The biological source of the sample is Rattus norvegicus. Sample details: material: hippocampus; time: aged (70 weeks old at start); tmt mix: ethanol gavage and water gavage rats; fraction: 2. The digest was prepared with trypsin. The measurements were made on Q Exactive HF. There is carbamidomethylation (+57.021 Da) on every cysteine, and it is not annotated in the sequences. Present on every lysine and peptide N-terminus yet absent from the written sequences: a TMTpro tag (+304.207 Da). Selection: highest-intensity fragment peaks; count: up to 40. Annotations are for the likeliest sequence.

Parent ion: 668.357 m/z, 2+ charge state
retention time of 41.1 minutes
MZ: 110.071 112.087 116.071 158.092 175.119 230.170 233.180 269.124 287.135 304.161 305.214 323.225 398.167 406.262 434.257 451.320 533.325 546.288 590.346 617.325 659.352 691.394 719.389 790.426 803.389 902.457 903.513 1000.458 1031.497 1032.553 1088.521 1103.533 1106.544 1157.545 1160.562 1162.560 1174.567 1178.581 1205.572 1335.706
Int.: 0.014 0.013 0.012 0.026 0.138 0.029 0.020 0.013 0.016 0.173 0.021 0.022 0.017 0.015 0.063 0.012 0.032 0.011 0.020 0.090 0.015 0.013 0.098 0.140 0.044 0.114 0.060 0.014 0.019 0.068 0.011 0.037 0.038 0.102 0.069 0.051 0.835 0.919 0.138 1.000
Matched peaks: imm. R-NH3 112.087, y1-NH3 158.092, y1 175.119, y2-NH3 287.135, y2 304.161, tag ion 305.214, a1 406.262, b1 434.257, b2 533.325, y4 546.288, b3 590.346, y5 617.325, p-H2O++ 659.352, a4 691.394, b4 719.389, b5 790.426, y7 803.389, y8 902.457, b6 903.513, b7 1032.553, p 1335.706
Leading candidate: EVGEALEER
Est. probability: 0.99
PTMs: only the fixed ones
Chemical formula: C50[13C]7H95N13[15N]2O21
Theoretical neutral mass: 1334.7002 Da
Matched intensity: 48%
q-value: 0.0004
From protein: Coiled-coil domain-containing protein 127 (Ccdc127, Q6PEB9)
Species: Rattus norvegicus
Stretches of unproven order: none